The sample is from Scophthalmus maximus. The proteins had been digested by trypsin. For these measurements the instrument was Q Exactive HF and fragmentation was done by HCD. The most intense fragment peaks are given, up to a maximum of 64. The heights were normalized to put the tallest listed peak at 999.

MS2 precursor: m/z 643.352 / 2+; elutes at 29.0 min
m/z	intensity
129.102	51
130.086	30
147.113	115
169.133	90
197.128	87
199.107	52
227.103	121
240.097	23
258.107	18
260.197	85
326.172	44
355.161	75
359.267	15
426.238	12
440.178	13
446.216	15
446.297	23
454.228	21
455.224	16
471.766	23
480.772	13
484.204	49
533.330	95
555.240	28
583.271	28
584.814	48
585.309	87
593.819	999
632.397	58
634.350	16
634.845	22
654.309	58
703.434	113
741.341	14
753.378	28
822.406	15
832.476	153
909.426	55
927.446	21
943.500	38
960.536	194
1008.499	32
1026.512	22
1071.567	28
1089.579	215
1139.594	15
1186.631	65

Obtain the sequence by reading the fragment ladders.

Precursor: m/z 643.352; charge: 2+; neutral mass: 1284.689 Da.

Stepping through the y ions from the C-terminus, beginning from water plus a proton (19.018):
y1 147.113: +128.095 = K
y2 260.197: +113.084 = L/I
y3 359.267: +99.070 = V
y4 446.297: +87.030 = S
y5 533.330: +87.033 = S
y6 632.397: +99.067 = V
y7 703.434: +71.037 = A
y8 832.476: +129.042 = E
y9 960.536: +128.060 = Q
y10 1089.579: +129.043 = E
y11 1186.631: +97.052 = P
Last y -> MH+ (whole peptide): 99.07 = V

b ladder (N-terminus first), start = proton (1.007):
b2 197.128: +196.121 = perhaps P + V (order unknown)
b3 326.172: +129.044 = E
b4 454.228: +128.056 = Q
b5 583.271: +129.043 = E
b6 654.309: +71.038 = A
b7 753.378: +99.069 = V
b9 927.446: +174.068 = a mass that would fit S + S
b10 1026.512: +99.066 = V
b11 1139.594: +113.082 = L/I
Difference between MH+ less water and the last b ion: 128.09 = K

The matching peptide is VPEQEAVSSVLK; 1284.693 Da is its calculated mass. The masses do not tell L from I, so that choice is not read from the ladders.

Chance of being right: 99%
Explained peaks: 593.819 -> y11++ | 1089.579 -> y10 | 960.536 -> y9 | 832.476 -> y8 | 227.103 -> internal PE | 147.113 -> y1 | 703.434 -> y7 | 533.330 -> y5 | 169.133 -> a2 | 197.128 -> b2 | 585.309 -> y11-NH3++ | 260.197 -> y2 | 355.161 -> internal PEQ | 1186.631 -> y11 | 632.397 -> y6 | 654.309 -> b6 | 909.426 -> b9-H2O | 199.107 -> internal PE-CO | 129.102 -> y1-H2O | 484.204 -> internal PEQE | 584.814 -> y11-H2O++ | 326.172 -> b3 | 1008.499 -> b10-H2O | 130.086 -> y1-NH3 | 583.271 -> b5 | 1071.567 -> y10-H2O | 555.240 -> internal PEQEA | 753.378 -> b7 | 446.297 -> y4 | 240.097 -> internal EQ-H2O | 471.766 -> y9-H2O++ | 634.845 -> p-NH3++ | 1026.512 -> b10 | 927.446 -> b9 | 454.228 -> b4 | 258.107 -> internal EQ | 634.350 -> p-H2O++ | 822.406 -> b8-H2O | 359.267 -> y3 | 1139.594 -> b11 | 480.772 -> y9++ | 426.238 -> a4